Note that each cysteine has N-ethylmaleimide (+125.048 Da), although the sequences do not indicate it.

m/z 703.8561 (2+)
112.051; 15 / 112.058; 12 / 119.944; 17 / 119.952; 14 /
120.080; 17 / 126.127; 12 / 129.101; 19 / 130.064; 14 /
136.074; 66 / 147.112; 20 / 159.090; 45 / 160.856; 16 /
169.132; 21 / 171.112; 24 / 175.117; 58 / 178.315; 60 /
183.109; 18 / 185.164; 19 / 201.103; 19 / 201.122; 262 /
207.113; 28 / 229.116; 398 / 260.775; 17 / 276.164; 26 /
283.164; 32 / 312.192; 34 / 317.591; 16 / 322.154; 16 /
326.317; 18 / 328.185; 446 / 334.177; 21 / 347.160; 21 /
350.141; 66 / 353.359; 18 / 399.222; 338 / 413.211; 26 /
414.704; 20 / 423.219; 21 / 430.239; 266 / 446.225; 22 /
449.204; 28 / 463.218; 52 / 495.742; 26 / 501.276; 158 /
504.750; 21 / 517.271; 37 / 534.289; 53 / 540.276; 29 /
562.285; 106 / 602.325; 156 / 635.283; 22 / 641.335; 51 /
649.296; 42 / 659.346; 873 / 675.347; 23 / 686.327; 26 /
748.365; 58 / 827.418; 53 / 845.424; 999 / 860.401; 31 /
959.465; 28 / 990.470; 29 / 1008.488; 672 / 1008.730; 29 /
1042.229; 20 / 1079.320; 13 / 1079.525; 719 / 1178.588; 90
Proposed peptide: DLVAYWGTAPTGR - 0.99
PTMs: none
Chemical formula: C64H95N17O19
Calculated mass: 1405.6990 Da
Matched intensity: 86%
Bonds covered: 9 of 12
Precursor neutral mass: 1405.698 Da
Stretches of unproven order: D1-L2, P10-G12
Interpreted peaks: 136.07 Y immonium; 159.09 W immonium; 171.11 VA internal; 175.12 y1; 201.12 a2; 229.12 b2; 328.19 b3; 334.18 VAY internal; 399.22 b4; 413.21 y4-NH3; 414.70 y8-NH3++; 423.22 y8++; 430.24 y4; 495.74 y9-H2O++; 501.28 y5; 504.75 y9++; 534.29 a5; 562.29 b5; 602.33 y6; 641.34 y7-H2O; 659.35 y7; 748.37 b6; 827.42 y8-H2O; 845.42 y8; 959.47 b9-H2O; 990.47 y9-H2O; 1008.49 y9; 1079.53 y10; 1178.59 y11

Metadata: Organisms in this study: Yarrowia lipolytica and Rhodotorula toruloides. The protease here was trypsin. MS/MS fragmentation: HCD.